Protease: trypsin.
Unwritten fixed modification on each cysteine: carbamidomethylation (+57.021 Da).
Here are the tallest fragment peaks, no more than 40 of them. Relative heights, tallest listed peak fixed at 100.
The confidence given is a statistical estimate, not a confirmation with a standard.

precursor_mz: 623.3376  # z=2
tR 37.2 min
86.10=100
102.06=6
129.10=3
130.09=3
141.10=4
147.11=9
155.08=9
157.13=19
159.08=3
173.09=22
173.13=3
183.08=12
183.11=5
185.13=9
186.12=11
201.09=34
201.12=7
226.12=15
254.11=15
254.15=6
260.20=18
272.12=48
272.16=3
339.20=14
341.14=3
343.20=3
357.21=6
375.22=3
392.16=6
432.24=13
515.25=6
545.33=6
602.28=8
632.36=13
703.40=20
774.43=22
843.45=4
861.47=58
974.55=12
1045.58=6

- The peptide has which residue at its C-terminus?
  K, lysine.

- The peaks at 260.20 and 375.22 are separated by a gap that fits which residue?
  Gap: 115.02 | Match: aspartate (D) | Residue mass: 115.03

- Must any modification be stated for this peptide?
  No, none.

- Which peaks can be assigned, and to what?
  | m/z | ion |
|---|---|
| 147.11 | y1 +K |
| 260.20 | y2 +I |
| 375.22 | y3 +D |
| 432.24 | y4 +G |
| 545.33 | y5 +L |
| 632.36 | y6 +S |
| 703.40 | y7 +A |
| 774.43 | y8 +A |
| 861.47 | y9 +S |
| 974.55 | y10 +I |
| 1045.58 | y11 +A |
| 201.09 | b2 +EA |
| 272.12 | b3 +A |
| 129.10 | y1-H2O |
| 130.09 | y1-NH3 |
| 357.21 | y3-H2O |
| 343.20 | y7-H2O(2+) |
| 843.45 | y9-H2O |
| 183.08 | b2-H2O |
| 254.11 | b3-H2O |
| 102.06 | a1 |
| 173.09 | a2 |
| 157.13 | internal AI-CO |
| 159.08 | internal SA |
| 173.13 | internal IS-CO |
| 183.11 | internal IS-H2O |
| 185.13 | internal AI |
| 201.12 | internal IS |
| 86.10 | immonium L/I |

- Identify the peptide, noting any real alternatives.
  * EAAISAASLGDIK (99%)

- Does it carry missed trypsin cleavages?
  None.